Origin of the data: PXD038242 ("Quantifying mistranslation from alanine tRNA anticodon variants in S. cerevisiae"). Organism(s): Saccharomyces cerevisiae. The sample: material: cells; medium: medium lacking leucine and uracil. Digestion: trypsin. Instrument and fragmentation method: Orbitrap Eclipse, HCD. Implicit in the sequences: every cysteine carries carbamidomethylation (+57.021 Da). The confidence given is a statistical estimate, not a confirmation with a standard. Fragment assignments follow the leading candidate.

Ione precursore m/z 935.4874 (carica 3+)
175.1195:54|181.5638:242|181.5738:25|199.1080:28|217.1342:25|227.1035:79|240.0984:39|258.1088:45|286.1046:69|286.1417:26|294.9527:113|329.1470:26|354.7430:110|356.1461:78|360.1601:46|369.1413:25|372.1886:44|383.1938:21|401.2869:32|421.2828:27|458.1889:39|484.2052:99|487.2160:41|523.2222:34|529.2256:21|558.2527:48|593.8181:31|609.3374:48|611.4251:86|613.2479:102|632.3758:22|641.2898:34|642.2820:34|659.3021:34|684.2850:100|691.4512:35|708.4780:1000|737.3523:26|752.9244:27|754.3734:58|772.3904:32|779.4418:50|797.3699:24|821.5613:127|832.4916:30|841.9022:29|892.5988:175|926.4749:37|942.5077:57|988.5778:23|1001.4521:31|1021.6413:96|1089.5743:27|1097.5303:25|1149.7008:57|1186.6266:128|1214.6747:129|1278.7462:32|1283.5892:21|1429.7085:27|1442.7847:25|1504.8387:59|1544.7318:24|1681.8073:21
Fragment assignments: y1 +R at 175.12, y3 +LL at 401.29, y5 +PL at 611.43, y6 +P at 708.48, y6++ at 354.74, y7 +I at 821.56, y8 +A at 892.60, y9 +E at 1021.64, y10 +Q at 1149.70, y11 +E at 1278.75, y13 +PE at 1504.84, y13++ at 752.92, b3 +SNK(ac) at 372.19, b4 +D at 487.22, b5 +A at 558.25, b6 +T at 659.30, b7 +I at 772.39, b9 +ND at 1001.45, y6-NH3 at 691.45, y14-H2O++ at 779.44, b6-H2O at 641.29, b7-H2O at 754.37, b12-NH3 at 1283.59, int. PE-CO at 199.11, int. PE at 227.10, int. EQ-H2O at 240.10, int. EQ at 258.11, int. K(ac)D at 286.14, int. QEA at 329.15, int. PEE at 356.15, int. IPPL at 421.28, int. NDID at 458.19, int. PEEQ at 484.21, int. PEEQE at 613.25, int. PEEQEA at 684.29
Candidates:
#1 SNK(ac)DATINDIDAPEEQEAIPPLLLR | very likely, 95%
Elemental formula: C121H198N32O44; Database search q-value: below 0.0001; Organism: Saccharomyces cerevisiae